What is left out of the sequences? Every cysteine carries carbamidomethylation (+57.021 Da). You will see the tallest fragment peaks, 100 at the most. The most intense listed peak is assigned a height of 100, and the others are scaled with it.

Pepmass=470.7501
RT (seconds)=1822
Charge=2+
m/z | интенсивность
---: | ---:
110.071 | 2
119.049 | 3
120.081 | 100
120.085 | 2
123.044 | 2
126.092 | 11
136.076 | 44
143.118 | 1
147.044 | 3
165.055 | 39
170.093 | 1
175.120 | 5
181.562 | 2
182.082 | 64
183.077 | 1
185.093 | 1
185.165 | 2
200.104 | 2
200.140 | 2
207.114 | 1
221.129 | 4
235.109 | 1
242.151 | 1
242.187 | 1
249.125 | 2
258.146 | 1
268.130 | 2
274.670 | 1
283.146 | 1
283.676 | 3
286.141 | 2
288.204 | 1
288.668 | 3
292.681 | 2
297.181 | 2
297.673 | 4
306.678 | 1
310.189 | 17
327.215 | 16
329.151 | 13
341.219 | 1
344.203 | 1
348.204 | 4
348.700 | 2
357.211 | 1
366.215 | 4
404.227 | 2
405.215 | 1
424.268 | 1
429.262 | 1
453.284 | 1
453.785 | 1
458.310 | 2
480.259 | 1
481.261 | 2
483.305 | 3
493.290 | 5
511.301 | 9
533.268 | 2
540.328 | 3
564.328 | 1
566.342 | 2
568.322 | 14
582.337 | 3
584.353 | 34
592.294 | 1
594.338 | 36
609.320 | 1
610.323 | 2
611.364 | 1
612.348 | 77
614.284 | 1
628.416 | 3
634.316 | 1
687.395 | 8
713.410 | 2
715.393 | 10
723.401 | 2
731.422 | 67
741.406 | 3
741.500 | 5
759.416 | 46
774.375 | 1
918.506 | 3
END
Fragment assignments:
mz,ion
120.08,immonium F
126.09,immonium K(ac)-NH3
136.08,immonium Y
143.12,a1
182.08,y1
185.09,int. PS
221.13,int. TF-CO
249.13,int. TF
268.13,int. PST-H2O
286.14,int. PST
297.67,b5-H2O++
306.68,b5++
310.19,b2-NH3
327.22,b2
329.15,y2
424.27,b3
483.31,a4
493.29,b4-H2O
511.30,b4
584.35,a5
594.34,b5-H2O
612.35,b5
614.28,y5
731.42,a6
741.41,b6-H2O
759.42,b6
Assignment: K[Acetyl]RPSTFY
Confidence: 0.95
PTMs: acetylation on K1
Precursor error: +4.5 ppm
Intensity explained: 76%
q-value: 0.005
Protein: Large ribosomal subunit protein eL20A (RPL20A, P0CX23)
Residues: 166-172
Taxon: Saccharomyces cerevisiae
Order not fixed by the main ion series: K1-R2

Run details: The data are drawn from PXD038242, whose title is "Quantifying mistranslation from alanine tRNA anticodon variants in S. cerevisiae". Sampled organism(s): Saccharomyces cerevisiae. Bead-beating lysis, reduction/alkylation, LysC digestion (or Sulfo-NHS acetylation plus trypsin for Lys variants), C18 stage-tip desalting; C18 nanoLC 95-min gradient, Orbitrap Eclipse data-dependent HCD MS/MS. The sample: material: cells; medium: medium lacking leucine and uracil. Proteins were proteolysed with trypsin. Spectra were acquired by HCD fragmentation; the instrument was Orbitrap Eclipse.